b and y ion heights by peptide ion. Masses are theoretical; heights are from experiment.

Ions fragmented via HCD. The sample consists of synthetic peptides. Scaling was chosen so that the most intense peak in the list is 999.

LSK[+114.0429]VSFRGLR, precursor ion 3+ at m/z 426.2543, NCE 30
175.119, 60 (y1)
201.123, 30 (b2)
345.224, 10 (y3)
368.217, 70 (y6^2)
417.751, 170 (y7^2)
443.261, 10 (b3)
538.820, 270 (y8^2)
582.336, 999 (y9^2)
735.426, 10 (y6)
989.553, 10 (b8)

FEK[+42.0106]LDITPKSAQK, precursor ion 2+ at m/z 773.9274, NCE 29
147.113, 140 (y1)
275.171, 30 (y2)
277.118, 130 (b2)
346.208, 60 (y3)
433.241, 130 (y4)
447.224, 999 (b3)
560.308, 150 (b4)
561.336, 20 (y5)
635.872, 629 (y11^2)
658.388, 699 (y6)
675.335, 210 (b5)
700.393, 130 (y12^2)
759.436, 490 (y7)
788.419, 70 (b6)
872.520, 330 (y8)
889.467, 100 (b7)
987.547, 819 (y9)
1100.631, 649 (y10)
1201.646, 20 (b10)
1270.737, 180 (y11)
1272.683, 30 (b11)
1400.742, 70 (b12)

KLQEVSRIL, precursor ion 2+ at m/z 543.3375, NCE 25
132.102, 56 (y1)
242.186, 408 (b2)
245.186, 56 (y2)
370.245, 197 (b3)
401.287, 70 (y3)
421.248, 338 (b7^2)
422.748, 113 (y7^2)
477.790, 647 (b8^2)
479.290, 99 (y8^2)
488.319, 352 (y4)
499.287, 113 (b4)
587.388, 380 (y5)
598.356, 127 (b5)
685.388, 14 (b6)
716.430, 450 (y6)
841.489, 14 (b7)
844.489, 999 (y7)
957.573, 647 (y8)

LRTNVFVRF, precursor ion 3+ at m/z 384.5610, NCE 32
166.086, 20 (y1)
243.145, 20 (b4^2)
270.192, 50 (b2)
284.666, 30 (y4^2)
322.187, 150 (y2)
371.240, 50 (b3)
421.256, 999 (y3)
485.283, 999 (b4)
519.796, 30 (y8^2)
568.324, 809 (y4)
584.352, 210 (b5)
667.393, 30 (y5)

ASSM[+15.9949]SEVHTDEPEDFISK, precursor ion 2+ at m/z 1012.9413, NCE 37
147.113, 270 (y1)
159.076, 40 (b2)
234.145, 999 (y2)
246.108, 30 (b3)
347.229, 250 (y3)
393.144, 50 (b4)
494.297, 260 (y4)
609.218, 30 (b6)
609.324, 100 (y5)
659.302, 50 (y11^2)
708.287, 30 (b7)
835.420, 310 (y7)
845.346, 120 (b8)
946.393, 70 (b9)
964.462, 80 (y8)
1061.420, 120 (b10)
1079.489, 100 (y9)
1180.537, 190 (y10)
1190.463, 240 (b11)
1317.596, 240 (y11)
1416.664, 40 (y12)
1531.585, 120 (b14)

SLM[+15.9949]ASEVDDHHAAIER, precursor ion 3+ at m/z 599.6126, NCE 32
175.119, 230 (y1)
201.123, 360 (b2)
304.162, 90 (y2)
348.159, 210 (b3)
348.693, 190 (y6^2)
417.222, 390 (y7^2)
419.196, 50 (b4)
474.736, 190 (y8^2)
488.283, 260 (y4)
506.228, 50 (b5)
532.249, 220 (y9^2)
559.320, 539 (y5)
581.784, 330 (y10^2)
646.305, 220 (y11^2)
655.278, 30 (b12^2)
689.821, 789 (y12^2)
696.379, 500 (y6)
725.339, 999 (y13^2)
798.857, 420 (y14^2)
833.438, 210 (y7)
948.465, 100 (y8)
1063.492, 190 (y9)
1162.560, 70 (y10)
1291.603, 20 (y11)
1378.635, 30 (y12)

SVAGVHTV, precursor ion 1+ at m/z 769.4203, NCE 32
187.108, 50 (b2)
219.134, 70 (y2)
258.145, 40 (b3)
315.166, 280 (b4)
356.193, 999 (y3)
414.235, 100 (b5)
455.261, 40 (y4)
512.283, 140 (y5)
551.294, 599 (b6)
583.320, 210 (y6)
652.341, 330 (b7)

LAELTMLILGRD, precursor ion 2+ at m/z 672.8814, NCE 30
185.128, 559 (b2)
290.146, 60 (y2)
314.171, 699 (b3)
347.167, 410 (y3)
427.255, 80 (b4)
460.251, 490 (y4)
528.303, 70 (b5)
573.336, 490 (y5)
659.343, 110 (b6)
686.420, 559 (y6)
772.427, 80 (b7)
817.460, 599 (y7)
885.511, 40 (b8)
918.508, 999 (y8)
1031.592, 370 (y9)
1160.634, 310 (y10)
1231.672, 140 (y11)

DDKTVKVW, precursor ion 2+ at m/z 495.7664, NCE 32
205.097, 999 (y1)
231.061, 60 (b2)
304.166, 290 (y2)
359.156, 120 (b3)
380.739, 230 (y6^2)
393.721, 160 (b7^2)
432.261, 210 (y3)
438.253, 260 (y7^2)
460.204, 210 (b4)
559.272, 260 (b5)
632.377, 280 (y5)
687.367, 170 (b6)
760.472, 80 (y6)
786.436, 370 (b7)

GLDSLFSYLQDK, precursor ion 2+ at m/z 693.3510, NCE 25
147.113, 30 (y1)
171.113, 140 (b2)
262.140, 90 (y2)
286.140, 120 (b3)
373.172, 190 (b4)
390.198, 80 (y3)
486.256, 150 (b5)
503.282, 110 (y4)
608.298, 20 (y10^2)
633.324, 50 (b6)
666.346, 130 (y5)
720.356, 30 (b7)
753.378, 460 (y6)
883.420, 30 (b8)
900.446, 999 (y7)
996.504, 20 (b9)
1013.530, 170 (y8)
1100.562, 180 (y9)
1124.562, 10 (b10)
1215.589, 250 (y10)

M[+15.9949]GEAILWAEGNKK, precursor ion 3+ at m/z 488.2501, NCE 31
147.113, 170 (y1)
205.064, 80 (b2)
223.640, 30 (y4^2)
275.208, 90 (y2)
288.161, 40 (y5^2)
323.680, 150 (y6^2)
334.107, 130 (b3)
389.251, 40 (y3)
405.144, 220 (b4)
416.719, 210 (y7^2)
446.272, 340 (y4)
473.261, 180 (y8^2)
518.228, 200 (b5)
529.803, 70 (y9^2)
565.322, 130 (y10^2)
575.315, 500 (y5)
629.843, 50 (y11^2)
631.312, 130 (b6)
646.352, 999 (y6)
658.354, 130 (y12^2)
817.391, 20 (b7)
832.431, 370 (y7)
945.515, 110 (y8)